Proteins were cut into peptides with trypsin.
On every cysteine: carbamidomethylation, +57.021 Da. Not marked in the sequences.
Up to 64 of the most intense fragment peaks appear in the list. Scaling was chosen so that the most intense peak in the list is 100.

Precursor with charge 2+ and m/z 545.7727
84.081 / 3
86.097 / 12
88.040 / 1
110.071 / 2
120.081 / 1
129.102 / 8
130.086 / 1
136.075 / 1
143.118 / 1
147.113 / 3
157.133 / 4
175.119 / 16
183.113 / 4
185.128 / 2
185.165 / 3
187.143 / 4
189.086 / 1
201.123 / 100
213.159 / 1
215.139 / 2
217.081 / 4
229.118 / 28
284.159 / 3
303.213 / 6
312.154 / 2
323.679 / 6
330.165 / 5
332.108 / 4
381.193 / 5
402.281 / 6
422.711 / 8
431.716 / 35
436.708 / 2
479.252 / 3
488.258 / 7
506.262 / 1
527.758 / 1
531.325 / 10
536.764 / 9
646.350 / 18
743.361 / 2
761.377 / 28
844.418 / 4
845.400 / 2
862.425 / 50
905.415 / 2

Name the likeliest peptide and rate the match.
DLTDDEVKR (99%)

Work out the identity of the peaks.
175.119 → y1
303.213 → y2
402.281 → y3
531.325 → y4
646.350 → y5
323.679 → y5^2
761.377 → y6
381.193 → y6^2
862.425 → y7
431.716 → y7^2
488.258 → y8^2
229.118 → b2
330.165 → b3
743.361 → y6-18
844.418 → y7-18
845.400 → y7-17
422.711 → y7-18^2
479.252 → y8-18^2
312.154 → b3-18
88.040 → a1
201.123 → a2
536.764 → p-18^2
187.143 → internal LT-28
189.086 → internal TD-28
215.139 → internal LT
217.081 → internal TD
332.108 → internal TDD
84.081 → Imm-K-17
86.097 → Imm-L/I

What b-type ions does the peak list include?
b2 and b3.

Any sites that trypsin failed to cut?
The count is 1, after K8.